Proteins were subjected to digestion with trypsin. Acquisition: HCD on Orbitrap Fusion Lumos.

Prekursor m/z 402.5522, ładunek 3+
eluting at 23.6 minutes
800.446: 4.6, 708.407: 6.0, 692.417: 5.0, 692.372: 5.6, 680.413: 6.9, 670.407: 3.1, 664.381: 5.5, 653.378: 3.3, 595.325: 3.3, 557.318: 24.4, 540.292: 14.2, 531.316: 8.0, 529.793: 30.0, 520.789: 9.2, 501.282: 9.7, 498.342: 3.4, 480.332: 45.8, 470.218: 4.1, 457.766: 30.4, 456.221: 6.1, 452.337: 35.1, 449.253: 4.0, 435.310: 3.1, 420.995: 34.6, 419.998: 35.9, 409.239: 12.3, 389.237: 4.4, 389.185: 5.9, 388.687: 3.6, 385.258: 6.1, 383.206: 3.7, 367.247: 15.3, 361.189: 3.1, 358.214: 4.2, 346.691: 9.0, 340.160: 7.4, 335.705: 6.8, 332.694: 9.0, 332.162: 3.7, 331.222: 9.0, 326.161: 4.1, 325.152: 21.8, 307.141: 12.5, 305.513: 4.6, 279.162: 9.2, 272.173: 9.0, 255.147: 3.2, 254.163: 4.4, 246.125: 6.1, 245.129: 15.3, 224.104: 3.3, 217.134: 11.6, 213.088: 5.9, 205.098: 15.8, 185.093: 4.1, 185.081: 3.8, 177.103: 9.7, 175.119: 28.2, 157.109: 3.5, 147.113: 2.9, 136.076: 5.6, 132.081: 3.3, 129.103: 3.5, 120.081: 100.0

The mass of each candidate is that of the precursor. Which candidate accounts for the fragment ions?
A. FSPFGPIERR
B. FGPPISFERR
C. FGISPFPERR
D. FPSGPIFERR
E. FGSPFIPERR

Option E. Per candidate, the matched b and y ions number 6 for A, 5 for B, 7 for C, 7 for D and 12 for E.

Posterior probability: 0.99
Identified fragments:
120.081,imm(F)
457.766,y7(2+)
529.793,y9(2+)
175.119,y1
557.318,y4
205.098,b2
245.129,PF internal
540.292,y4-NH3
409.239,y6(2+)
217.134,PF-CO internal
501.282,y8(2+)
177.103,a2
279.162,y4(2+)
520.789,y9-H2O(2+)
331.222,y2
335.705,y5(2+)
389.185,b4
305.513,y7(3+)
800.446,y6-NH3
358.214,PFI internal
185.093,SP internal
449.253,y7-NH3(2+)
332.162,SPF internal
383.206,PER internal
157.109,y1-H2O
653.378,y5-NH3
361.189,a4
670.407,y5